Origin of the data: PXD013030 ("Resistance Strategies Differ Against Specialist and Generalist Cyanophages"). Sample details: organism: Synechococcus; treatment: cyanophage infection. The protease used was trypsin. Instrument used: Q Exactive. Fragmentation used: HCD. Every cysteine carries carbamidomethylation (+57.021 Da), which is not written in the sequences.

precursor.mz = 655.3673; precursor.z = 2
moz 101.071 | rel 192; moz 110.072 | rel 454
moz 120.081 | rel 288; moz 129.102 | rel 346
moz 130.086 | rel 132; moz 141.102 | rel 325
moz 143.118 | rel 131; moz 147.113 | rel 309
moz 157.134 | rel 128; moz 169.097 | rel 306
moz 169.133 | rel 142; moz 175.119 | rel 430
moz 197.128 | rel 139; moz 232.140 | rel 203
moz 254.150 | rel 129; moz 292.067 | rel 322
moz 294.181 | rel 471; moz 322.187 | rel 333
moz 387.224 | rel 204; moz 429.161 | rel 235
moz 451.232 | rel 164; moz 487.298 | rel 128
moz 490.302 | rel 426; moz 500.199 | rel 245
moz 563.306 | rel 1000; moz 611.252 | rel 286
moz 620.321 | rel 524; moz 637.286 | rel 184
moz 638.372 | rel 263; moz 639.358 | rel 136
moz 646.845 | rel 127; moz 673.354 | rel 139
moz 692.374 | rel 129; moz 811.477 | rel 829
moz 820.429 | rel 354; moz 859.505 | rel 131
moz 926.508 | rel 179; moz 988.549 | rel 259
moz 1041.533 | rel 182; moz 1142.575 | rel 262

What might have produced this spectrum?
ALHEQLQPVFK, probability 0.99

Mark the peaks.
147.11 → y1
294.18 → y2
490.30 → y4
859.51 → y7
988.55 → y8
563.31 → y9²⁺
322.19 → b3
451.23 → b4
692.37 → b6
820.43 → b7
129.10 → y1-H2O
130.09 → y1-NH3
157.13 → a2
169.13 → PV-CO internal
197.13 → PV internal
101.07 → Q immonium
110.07 → H immonium
120.08 → F immonium